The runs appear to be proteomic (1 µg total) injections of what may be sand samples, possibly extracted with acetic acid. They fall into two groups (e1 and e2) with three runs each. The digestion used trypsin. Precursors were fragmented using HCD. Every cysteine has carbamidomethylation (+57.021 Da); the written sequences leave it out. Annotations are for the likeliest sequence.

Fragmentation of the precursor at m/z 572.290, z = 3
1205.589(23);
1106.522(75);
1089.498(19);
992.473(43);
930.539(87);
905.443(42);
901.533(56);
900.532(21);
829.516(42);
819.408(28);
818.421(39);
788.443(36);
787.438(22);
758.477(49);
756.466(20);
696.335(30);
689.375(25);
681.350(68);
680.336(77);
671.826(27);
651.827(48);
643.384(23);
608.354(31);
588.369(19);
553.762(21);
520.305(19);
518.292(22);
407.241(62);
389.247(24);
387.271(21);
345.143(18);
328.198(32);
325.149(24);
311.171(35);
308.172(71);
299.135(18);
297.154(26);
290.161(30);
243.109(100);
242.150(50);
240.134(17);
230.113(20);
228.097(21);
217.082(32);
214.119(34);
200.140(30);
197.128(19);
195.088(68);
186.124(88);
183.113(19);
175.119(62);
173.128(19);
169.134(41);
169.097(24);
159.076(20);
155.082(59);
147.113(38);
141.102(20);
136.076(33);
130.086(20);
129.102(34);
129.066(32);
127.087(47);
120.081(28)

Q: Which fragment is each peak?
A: y1 = 175.12, y3 = 389.25, y4 = 518.29, y5 = 681.35, y6 = 818.42, y7 = 905.44, y8 = 992.47, y9 = 1106.52, y9++ = 553.76, y10 = 1205.59, y11++ = 651.83, y12++ = 680.34, b2 = 129.07, b3 = 243.11, y3-H2O++ = 186.12, y9-NH3 = 1089.50, y12-NH3++ = 671.83, int PVN = 311.17, imm Y = 136.08

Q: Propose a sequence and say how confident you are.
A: AGNIGPVNSSHYETLR
Reliability: 0.99
Also possible: nothing close

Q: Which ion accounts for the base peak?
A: The peak at m/z 243.109 is b3: the first 3 residues (AGN), charge 1+.

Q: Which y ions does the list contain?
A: y1, y3, y4, y5, y6, y7, y8, y9, y10, y11 and y12.

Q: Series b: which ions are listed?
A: b2 and b3.

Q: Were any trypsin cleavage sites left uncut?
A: Missed sites: 0.